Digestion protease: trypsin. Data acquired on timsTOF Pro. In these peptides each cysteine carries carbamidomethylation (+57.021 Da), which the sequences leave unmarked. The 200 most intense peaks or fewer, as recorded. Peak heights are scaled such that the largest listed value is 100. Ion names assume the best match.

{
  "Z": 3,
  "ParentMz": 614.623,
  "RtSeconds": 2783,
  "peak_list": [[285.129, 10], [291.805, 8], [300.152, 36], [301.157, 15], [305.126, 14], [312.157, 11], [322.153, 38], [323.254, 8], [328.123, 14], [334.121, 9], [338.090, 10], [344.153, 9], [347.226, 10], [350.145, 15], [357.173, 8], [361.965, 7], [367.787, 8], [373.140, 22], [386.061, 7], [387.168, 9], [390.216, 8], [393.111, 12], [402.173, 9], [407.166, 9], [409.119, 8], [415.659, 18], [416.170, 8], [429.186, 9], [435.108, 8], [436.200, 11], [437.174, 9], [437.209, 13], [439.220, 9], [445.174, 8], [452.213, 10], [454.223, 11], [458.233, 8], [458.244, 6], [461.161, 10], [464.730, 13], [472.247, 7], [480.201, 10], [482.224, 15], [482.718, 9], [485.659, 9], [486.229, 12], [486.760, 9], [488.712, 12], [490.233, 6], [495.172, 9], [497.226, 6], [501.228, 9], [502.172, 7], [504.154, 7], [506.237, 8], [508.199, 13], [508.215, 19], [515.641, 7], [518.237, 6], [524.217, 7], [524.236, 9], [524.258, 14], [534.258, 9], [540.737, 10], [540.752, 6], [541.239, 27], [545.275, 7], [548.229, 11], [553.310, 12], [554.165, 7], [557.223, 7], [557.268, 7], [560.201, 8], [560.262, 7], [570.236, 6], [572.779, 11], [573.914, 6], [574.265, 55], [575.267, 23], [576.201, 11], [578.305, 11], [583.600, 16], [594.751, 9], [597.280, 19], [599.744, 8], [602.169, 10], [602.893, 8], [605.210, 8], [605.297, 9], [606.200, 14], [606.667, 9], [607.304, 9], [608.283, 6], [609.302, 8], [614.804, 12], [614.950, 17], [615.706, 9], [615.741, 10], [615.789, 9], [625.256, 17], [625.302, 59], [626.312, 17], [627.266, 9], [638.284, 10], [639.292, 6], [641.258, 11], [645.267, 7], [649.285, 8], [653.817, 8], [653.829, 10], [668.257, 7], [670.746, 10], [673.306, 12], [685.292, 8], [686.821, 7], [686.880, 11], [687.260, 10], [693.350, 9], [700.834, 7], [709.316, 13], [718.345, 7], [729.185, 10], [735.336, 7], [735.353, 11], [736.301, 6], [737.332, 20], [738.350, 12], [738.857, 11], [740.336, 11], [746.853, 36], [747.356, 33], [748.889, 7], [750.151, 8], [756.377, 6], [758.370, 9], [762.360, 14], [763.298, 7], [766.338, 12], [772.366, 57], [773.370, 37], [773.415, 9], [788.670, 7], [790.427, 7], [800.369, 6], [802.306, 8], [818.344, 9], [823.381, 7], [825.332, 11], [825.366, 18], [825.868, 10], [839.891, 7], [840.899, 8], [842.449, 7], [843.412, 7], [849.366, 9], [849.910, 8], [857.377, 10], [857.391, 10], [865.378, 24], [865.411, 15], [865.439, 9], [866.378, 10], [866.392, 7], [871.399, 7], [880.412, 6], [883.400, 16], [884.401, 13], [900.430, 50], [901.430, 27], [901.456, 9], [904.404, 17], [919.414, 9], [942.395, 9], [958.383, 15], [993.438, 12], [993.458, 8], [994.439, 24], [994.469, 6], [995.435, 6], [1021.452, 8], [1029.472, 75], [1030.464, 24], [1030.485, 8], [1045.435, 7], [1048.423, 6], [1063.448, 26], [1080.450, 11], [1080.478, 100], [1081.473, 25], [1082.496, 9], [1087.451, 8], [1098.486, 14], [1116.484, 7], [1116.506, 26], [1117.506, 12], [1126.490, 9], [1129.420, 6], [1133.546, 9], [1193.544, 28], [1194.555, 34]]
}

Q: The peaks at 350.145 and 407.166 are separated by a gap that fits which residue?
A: Gap 57.021: glycine (G), residue mass 57.021.

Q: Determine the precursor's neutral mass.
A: 1840.847 Da, found by subtracting 1.00728 from the m/z and multiplying the difference by 3.

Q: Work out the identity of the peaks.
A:
1080.478 → y8
574.265 → y4
322.153 → a2
746.853 → y12++
300.152 → GEI internal
1194.555 → y9 iso1
747.356 → y12++ iso1
1193.544 → y9
1063.448 → y8-NH3
1081.473 → y8 iso1
865.378 → y6
575.267 → y4 iso1
737.332 → y5
597.280 → y9++
825.366 → b13-H2O++
301.157 → GEI internal iso1
350.145 → b2
437.209 → y3
488.712 → y7-NH3++
486.229 → WGEI internal
993.438 → y7
825.868 → b13-H2O++ iso1
653.829 → y10++
540.737 → y8++
866.378 → y6 iso1
407.166 → b3
344.153 → SQQ internal
429.186 → QYH internal
649.285 → b5
560.262 → y13+++
718.345 → y11++
839.891 → y13++
497.226 → y7++

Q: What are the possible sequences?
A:
1) YWGEIISQQYHFDR	99%